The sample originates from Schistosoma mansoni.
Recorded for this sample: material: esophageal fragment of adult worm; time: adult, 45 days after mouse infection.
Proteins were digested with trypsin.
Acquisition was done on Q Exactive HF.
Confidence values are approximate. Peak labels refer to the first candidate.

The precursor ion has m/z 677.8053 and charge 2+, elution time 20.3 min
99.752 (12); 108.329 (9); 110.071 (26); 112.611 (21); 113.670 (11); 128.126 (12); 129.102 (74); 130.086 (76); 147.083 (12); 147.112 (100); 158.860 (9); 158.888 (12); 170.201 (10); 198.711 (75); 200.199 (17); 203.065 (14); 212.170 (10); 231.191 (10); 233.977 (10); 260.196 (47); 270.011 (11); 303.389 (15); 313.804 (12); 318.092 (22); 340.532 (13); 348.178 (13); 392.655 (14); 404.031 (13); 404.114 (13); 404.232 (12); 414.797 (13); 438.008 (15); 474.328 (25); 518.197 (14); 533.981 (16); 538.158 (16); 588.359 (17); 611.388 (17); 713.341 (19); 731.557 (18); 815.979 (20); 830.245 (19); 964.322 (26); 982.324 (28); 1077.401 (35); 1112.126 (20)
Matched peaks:
| m/z | ion |
|---|---|
| 147.11 | y1+ +K |
| 260.20 | y2+ +I |
| 474.33 | y4+ +TI |
| 611.39 | y5+ +H |
| 203.07 | b2+ +SD |
| 318.09 | b3+ +D |
| 982.32 | b8+ |
| 129.10 | y1-H2O+ |
| 130.09 | y1-NH3+ |
| 964.32 | b8-H2O+ |
| 1077.40 | b9-H2O+ |
| 110.07 | immonium H |
What it could be:
#1 SDDEC[+57.0215]HHTIIK | 0.99
PTMs: carbamidomethylation on C5
Precursor mass error: -1.7 ppm
Explained intensity: 48%
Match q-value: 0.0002
Measured neutral mass: 1353.596 Da
Order taken from the database: S1-D2, E4-H6